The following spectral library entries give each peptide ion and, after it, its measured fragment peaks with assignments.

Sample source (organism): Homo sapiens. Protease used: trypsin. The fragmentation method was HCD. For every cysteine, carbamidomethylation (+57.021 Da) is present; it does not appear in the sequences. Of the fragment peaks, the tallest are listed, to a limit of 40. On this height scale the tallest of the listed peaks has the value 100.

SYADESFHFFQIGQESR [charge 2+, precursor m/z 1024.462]
110.071 ... 27 [H immonium]
136.076 ... 9 [Y immonium]
175.119 ... 15 [y1]
187.071 ... 7 [int AD]
200.139 ... 13
223.108 ... 65 [a2]
245.077 ... 7 [int DE]
251.103 ... 41 [b2]
257.140 ... 14 [int FH-CO]
262.151 ... 36 [y2]
285.134 ... 22 [int FH]
316.114 ... 6 [int ADE]
322.139 ... 13 [b3]
332.109 ... 7 [int DES]
350.134 ... 8 [int YAD]
372.167 ... 9 [int SFH]
385.135 ... 8
391.193 ... 9 [y3]
432.202 ... 8 [int FHF]
437.166 ... 17 [b4]
566.209 ... 7 [b5]
576.273 ... 61 [y5]
624.809 ... 13 [y10++]
635.230 ... 7 [b6-H2O]
689.357 ... 33 [y6]
800.390 ... 8 [y7-NH3]
817.416 ... 37 [y7]
899.413 ... 8 [y15++]
909.373 ... 18 [a8]
919.358 ... 7 [b8-H2O]
937.368 ... 23 [b8]
964.484 ... 89 [y8]
1056.437 ... 8 [a9]
1084.438 ... 15 [b9]
1111.552 ... 100 [y9]
1231.485 ... 7
1248.613 ... 63 [y10]
1359.562 ... 8 [b11]
1395.679 ... 22 [y11]
1482.712 ... 19 [y12]
Confidence: 99%

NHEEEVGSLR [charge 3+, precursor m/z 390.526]
110.072 ... 4 [H immonium]
120.082 ... 3
129.104 ... 4
130.051 ... 3
149.025 ... 90
158.094 ... 2 [y1-NH3]
167.035 ... 21
173.130 ... 2
175.120 ... 13 [y1]
183.114 ... 4
188.123 ... 2 [y3++]
207.628 ... 3 [y4-H2O++]
235.085 ... 6 [b2-NH3]
240.137 ... 2
252.111 ... 19 [b2]
266.168 ... 2 [y5++]
271.178 ... 5 [y2-NH3]
284.012 ... 13
288.205 ... 8 [y2]
313.027 ... 7
337.650 ... 3
355.072 ... 3
363.142 ... 3 [b3-H2O]
364.125 ... 3 [b3-NH3]
375.238 ... 10 [y3]
381.155 ... 12 [b3]
414.249 ... 11 [y4-H2O]
415.235 ... 5 [y4-NH3]
432.260 ... 100 [y4]
482.203 ... 2 [a4]
493.174 ... 5 [b4-NH3]
510.199 ... 22 [b4]
531.330 ... 13 [y5]
553.196 ... 3
604.209 ... 3
611.246 ... 5 [a5]
621.229 ... 4 [b5-H2O]
622.217 ... 8 [b5-NH3]
639.242 ... 43 [b5]
874.431 ... 2
Confidence: 99%

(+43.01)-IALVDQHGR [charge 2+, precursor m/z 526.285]
120.081 ... 13
127.087 ... 16
129.102 ... 29 [a1]
157.097 ... 25 [b1]
173.091 ... 9
175.119 ... 16 [y1]
185.128 ... 12 [int AL]
228.134 ... 42 [b2]
285.134 ... 10
287.134 ... 10
290.170 ... 11
337.882 ... 58
341.218 ... 14 [b3]
369.198 ... 10 [y3]
408.854 ... 18
412.721 ... 19 [y7++]
413.859 ... 100
431.870 ... 23
442.277 ... 20
448.240 ... 18 [y8++]
463.217 ... 18
494.235 ... 29
497.263 ... 21
504.775 ... 9
505.263 ... 24
518.262 ... 25
518.752 ... 9
565.271 ... 13
578.260 ... 12
579.340 ... 22
612.285 ... 51 [y5]
635.283 ... 16
652.306 ... 27
711.351 ... 66 [y6]
723.343 ... 17
724.319 ... 12
742.310 ... 11
748.369 ... 9
824.436 ... 24 [y7]
895.475 ... 36 [y8]
Confidence: 99%